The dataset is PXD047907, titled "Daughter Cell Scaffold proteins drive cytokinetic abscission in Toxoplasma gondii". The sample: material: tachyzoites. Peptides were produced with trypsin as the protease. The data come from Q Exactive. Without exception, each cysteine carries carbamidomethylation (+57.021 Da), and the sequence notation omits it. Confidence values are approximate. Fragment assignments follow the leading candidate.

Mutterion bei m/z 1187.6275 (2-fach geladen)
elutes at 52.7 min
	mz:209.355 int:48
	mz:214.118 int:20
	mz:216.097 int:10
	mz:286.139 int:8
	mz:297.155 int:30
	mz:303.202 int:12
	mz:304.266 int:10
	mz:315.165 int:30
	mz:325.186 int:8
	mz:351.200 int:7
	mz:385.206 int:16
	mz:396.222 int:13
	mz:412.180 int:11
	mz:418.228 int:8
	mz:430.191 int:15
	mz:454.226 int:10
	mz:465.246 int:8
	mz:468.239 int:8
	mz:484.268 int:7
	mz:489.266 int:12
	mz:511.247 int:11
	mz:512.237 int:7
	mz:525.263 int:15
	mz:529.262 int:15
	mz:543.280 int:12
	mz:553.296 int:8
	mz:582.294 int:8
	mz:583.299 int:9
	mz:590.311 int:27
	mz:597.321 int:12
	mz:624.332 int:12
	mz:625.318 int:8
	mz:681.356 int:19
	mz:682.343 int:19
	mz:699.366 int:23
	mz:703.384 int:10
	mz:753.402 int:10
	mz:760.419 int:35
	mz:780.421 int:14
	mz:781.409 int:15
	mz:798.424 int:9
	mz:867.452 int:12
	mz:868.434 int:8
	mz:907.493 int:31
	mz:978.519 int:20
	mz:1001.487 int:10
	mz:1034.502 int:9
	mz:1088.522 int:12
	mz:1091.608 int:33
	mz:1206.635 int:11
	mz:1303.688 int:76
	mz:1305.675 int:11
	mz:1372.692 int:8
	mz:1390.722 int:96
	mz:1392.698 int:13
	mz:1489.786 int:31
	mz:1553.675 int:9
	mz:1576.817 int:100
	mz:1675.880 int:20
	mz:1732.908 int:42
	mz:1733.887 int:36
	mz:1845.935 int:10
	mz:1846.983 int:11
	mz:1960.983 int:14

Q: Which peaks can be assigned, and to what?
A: 303.20 is y3 | 418.23 is y4 | 489.27 is y5 | 590.31 is y6 | 760.42 is y8 | 907.49 is y9 | 978.52 is y10 | 1091.61 is y11 | 1206.64 is y12 | 1303.69 is y13 | 1390.72 is y14 | 1489.79 is y15 | 1576.82 is y16 | 1675.88 is y17 | 1732.91 is y18 | 214.12 is b2 | 315.17 is b3 | 529.26 is b5 | 699.37 is b7 | 297.16 is b3-H2O | 396.22 is b4-H2O | 511.25 is b5-H2O | 512.24 is b5-NH3 | 624.33 is b6-H2O | 625.32 is b6-NH3 | 681.36 is b7-H2O | 682.34 is b7-NH3 | 780.42 is b8-H2O | 781.41 is b8-NH3 | 867.45 is b9-H2O | 868.43 is b9-NH3 | 216.10 is int NT | 286.14 is int DLG | 385.21 is int VDLG | 430.19 is int NTVD

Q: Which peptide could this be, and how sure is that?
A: VNTVDLGVSVSPDLAFGLTADGVK (confidence 0.99)